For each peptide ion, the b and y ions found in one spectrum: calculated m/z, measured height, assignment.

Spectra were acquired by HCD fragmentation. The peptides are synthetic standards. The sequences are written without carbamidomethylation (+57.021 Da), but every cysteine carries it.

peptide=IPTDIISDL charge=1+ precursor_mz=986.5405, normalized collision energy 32
1) 211.144: 4 <b2>
2) 427.219: 100 <b4>
3) 540.303: 61 <b5>
4) 653.387: 12 <b6>
5) 855.446: 11 <b8>
6) 873.456: 8 <y8>

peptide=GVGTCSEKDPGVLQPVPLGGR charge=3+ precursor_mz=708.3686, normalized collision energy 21
1) 250.153: 4 <y5^2>
2) 348.214: 18 <y7^2>
3) 412.243: 6 <y8^2>
4) 468.785: 3 <y9^2>
5) 499.299: 26 <y5>
6) 544.737: 2 <b11^2>
7) 562.229: 3 <b6>
8) 594.272: 4 <b12^2>
9) 595.356: 6 <y12^2>
10) 598.367: 2 <y6>
11) 650.814: 8 <b13^2>
12) 695.420: 100 <y7>
13) 714.843: 44 <b14^2>
14) 763.369: 3 <b15^2>
15) 812.904: 9 <b16^2>
16) 823.478: 9 <y8>
17) 936.562: 2 <y9>
18) 955.494: 3 <y18^2>
19) 1187.536: 4 <b12>
20) 1300.620: 6 <b13>
21) 1428.679: 6 <b14>

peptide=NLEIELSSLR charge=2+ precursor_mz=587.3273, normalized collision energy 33
1) 175.119: 6 <y1>
2) 228.134: 61 <b2>
3) 288.203: 2 <y2>
4) 357.177: 42 <b3>
5) 375.235: 8 <y3>
6) 409.243: 1 <y7^2>
7) 462.267: 24 <y4>
8) 470.261: 4 <b4>
9) 530.306: 1 <y9^2>
10) 575.351: 31 <y5>
11) 599.304: 2 <b5>
12) 704.394: 60 <y6>
13) 817.478: 80 <y7>
14) 946.520: 100 <y8>
15) 1059.604: 1 <y9>

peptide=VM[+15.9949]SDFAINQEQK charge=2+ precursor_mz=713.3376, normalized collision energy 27
1) 147.113: 5 <y1>
2) 247.111: 36 <b2>
3) 275.171: 7 <y2>
4) 334.143: 8 <b3>
5) 404.214: 6 <y3>
6) 449.170: 10 <b4>
7) 532.273: 7 <y4>
8) 596.238: 4 <b5>
9) 646.315: 43 <y5>
10) 663.803: 10 <y11^2>
11) 667.276: 6 <b6>
12) 759.400: 27 <y6>
13) 780.360: 6 <b7>
14) 830.437: 31 <y7>
15) 894.403: 2 <b8>
16) 977.505: 23 <y8>
17) 1022.461: 1 <b9>
18) 1092.532: 15 <y9>
19) 1151.504: 1 <b10>
20) 1179.564: 100 <y10>
21) 1326.599: 3 <y11>

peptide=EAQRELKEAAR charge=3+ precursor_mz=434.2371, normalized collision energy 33
1) 175.119: 24 <y1>
2) 201.087: 3 <b2>
3) 246.156: 9 <y2>
4) 287.669: 8 <y5^2>
5) 317.193: 41 <y3>
6) 344.211: 6 <y6^2>
7) 408.732: 1 <y7^2>
8) 428.238: 51 <b7^2>
9) 446.236: 100 <y4>
10) 485.247: 8 <b4>
11) 486.783: 9 <y8^2>
12) 492.759: 4 <b8^2>
13) 550.812: 28 <y9^2>
14) 574.331: 34 <y5>
15) 586.331: 29 <y10^2>
16) 614.289: 21 <b5>
17) 687.415: 2 <y6>
18) 727.373: 12 <b6>
19) 816.457: 2 <y7>
20) 855.468: 3 <b7>

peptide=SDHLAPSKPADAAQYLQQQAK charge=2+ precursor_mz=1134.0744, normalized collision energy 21
1) 340.125: 10 <b3>
2) 453.209: 19 <b4>
3) 474.267: 10 <y4>
4) 524.246: 83 <b5>
5) 708.331: 12 <b7>
6) 836.426: 32 <b8>
7) 907.973: 13 <y17^2>
8) 964.515: 11 <y18^2>
9) 1025.503: 16 <b19^2>
10) 1033.045: 100 <y19^2>
11) 1061.022: 34 <b20^2>
12) 1077.569: 13 <y9>
13) 1119.543: 41 <b11>
14) 1148.606: 48 <y10>
15) 1431.723: 38 <y13>
16) 1743.902: 49 <y16>
17) 1814.940: 14 <y17>

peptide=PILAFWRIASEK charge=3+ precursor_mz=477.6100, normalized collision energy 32
1) 147.113: 28 <y1>
2) 211.144: 36 <b2>
3) 363.187: 15 <y3>
4) 518.782: 21 <y8^2>
5) 554.301: 31 <y9^2>
6) 610.843: 100 <y10^2>
7) 667.385: 41 <y11^2>
8) 889.489: 15 <y7>
9) 1036.557: 18 <y8>
10) 1107.595: 21 <y9>

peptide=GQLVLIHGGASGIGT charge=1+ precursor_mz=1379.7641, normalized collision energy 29
1) 186.087: 4 <b2>
2) 299.171: 15 <b3>
3) 398.240: 15 <b4>
4) 511.324: 27 <b5>
5) 562.283: 4 <y7>
6) 619.305: 6 <y8>
7) 624.408: 20 <b6>
8) 756.363: 100 <y9>
9) 761.467: 60 <b7>
10) 818.488: 23 <b8>
11) 869.448: 26 <y10>
12) 875.510: 13 <b9>
13) 946.547: 30 <b10>
14) 982.532: 20 <y11>
15) 1033.579: 13 <b11>
16) 1081.600: 5 <y12>
17) 1090.600: 15 <b12>
18) 1194.684: 6 <y13>
19) 1203.684: 41 <b13>
20) 1260.706: 18 <b14>

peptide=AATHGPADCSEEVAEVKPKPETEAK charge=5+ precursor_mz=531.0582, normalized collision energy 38
1) 143.081: 22 <b2>
2) 147.113: 37 <y1>
3) 218.150: 58 <y2>
4) 244.129: 4 <b3>
5) 303.653: 2 <b7^2>
6) 337.671: 13 <y6^2>
7) 347.193: 5 <y3>
8) 361.167: 12 <b8^2>
9) 381.188: 22 <b4>
10) 401.719: 2 <y7^2>
11) 438.210: 30 <b5>
12) 441.182: 4 <b9^2>
13) 442.914: 13 <y12^3>
14) 448.240: 21 <y4>
15) 450.245: 18 <y8^2>
16) 475.936: 5 <y13^3>
17) 514.293: 33 <y9^2>
18) 535.262: 20 <b6>
19) 549.219: 2 <b11^2>
20) 563.827: 21 <y10^2>
21) 577.283: 6 <y5>
22) 606.299: 28 <b7>
23) 628.348: 20 <y11^2>
24) 663.867: 78 <y12^2>
25) 674.336: 93 <y6>
26) 713.401: 26 <y13^2>
27) 721.326: 47 <b8>
28) 777.922: 20 <y14^2>
29) 802.430: 11 <y7>
30) 842.444: 6 <y15^2>
31) 885.960: 5 <y16^2>
32) 899.483: 100 <y8>
33) 1027.578: 19 <y9>
34) 1097.432: 3 <b11>
35) 1126.647: 7 <y10>
36) 1255.689: 4 <y11>
37) 1326.726: 6 <y12>

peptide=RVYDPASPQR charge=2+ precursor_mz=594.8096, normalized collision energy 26
1) 175.119: 3 <y1>
2) 400.230: 1 <y3>
3) 419.240: 1 <b3>
4) 534.267: 92 <b4>
5) 655.352: 100 <y6>
6) 702.357: 1 <b6>
7) 789.389: 4 <b7>
8) 933.442: 1 <y8>
9) 1014.500: 3 <b9>
10) 1032.511: 3 <y9>

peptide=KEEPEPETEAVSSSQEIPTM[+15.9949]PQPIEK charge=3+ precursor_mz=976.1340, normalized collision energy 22
1) 147.113: 5 <y1>
2) 258.145: 1 <b2>
3) 276.155: 3 <y2>
4) 387.187: 3 <b3>
5) 486.292: 15 <y4>
6) 528.773: 46 <y9^2>
7) 570.756: 2 <b10^2>
8) 585.315: 11 <y10^2>
9) 613.283: 10 <b5>
10) 620.291: 3 <b11^2>
11) 663.807: 3 <b12^2>
12) 711.404: 20 <y6>
13) 713.866: 2 <y12^2>
14) 750.839: 2 <b14^2>
15) 814.868: 6 <b15^2>
16) 839.378: 2 <b7>
17) 844.414: 1 <y15^2>
18) 858.439: 4 <y7>
19) 879.389: 50 <b16^2>
20) 935.931: 44 <b17^2>
21) 940.426: 2 <b8>
22) 984.458: 2 <b18^2>
23) 1056.539: 100 <y9>
24) 1069.468: 4 <b9>
25) 1108.499: 5 <b20^2>
26) 1140.505: 4 <b10>
27) 1157.560: 1 <y21^2>
28) 1169.623: 11 <y10>
29) 1221.055: 4 <b22^2>
30) 1239.574: 10 <b11>
31) 1298.666: 6 <y11>
32) 1326.606: 6 <b12>
33) 1390.645: 2 <b25^2>
34) 1413.638: 3 <b13>
35) 1426.725: 2 <y12>
36) 1500.670: 3 <b14>
37) 1628.729: 1 <b15>
38) 1757.771: 2 <b16>
39) 1870.855: 7 <b17>

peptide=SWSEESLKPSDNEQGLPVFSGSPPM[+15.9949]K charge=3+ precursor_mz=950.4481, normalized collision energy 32
1) 147.113: 3 <y1>
2) 274.119: 31 <b2>
3) 294.148: 3 <y2>
4) 361.151: 7 <b3>
5) 391.201: 7 <y3>
6) 488.254: 82 <y4>
7) 490.193: 2 <b4>
8) 522.753: 2 <b9^2>
9) 531.768: 22 <y10^2>
10) 575.286: 10 <y5>
11) 619.236: 5 <b5>
12) 632.307: 14 <y6>
13) 706.268: 3 <b6>
14) 719.339: 19 <y7>
15) 745.326: 5 <b13^2>
16) 809.355: 1 <b14^2>
17) 819.352: 4 <b7>
18) 837.866: 9 <b15^2>
19) 866.408: 40 <y8>
20) 894.408: 1 <b16^2>
21) 947.447: 5 <b8>
22) 951.949: 2 <y18^2>
23) 965.476: 9 <y9>
24) 1015.996: 1 <y19^2>
25) 1044.500: 7 <b9>
26) 1062.529: 100 <y10>
27) 1116.054: 2 <y21^2>
28) 1175.613: 2 <y11>
29) 1232.634: 9 <y12>
30) 1246.559: 3 <b11>
31) 1288.613: 3 <y24^2>
32) 1360.602: 3 <b12>
33) 1489.644: 4 <b13>
34) 1617.703: 1 <b14>
35) 1674.724: 2 <b15>
36) 1787.808: 5 <b16>
37) 1902.890: 1 <y18>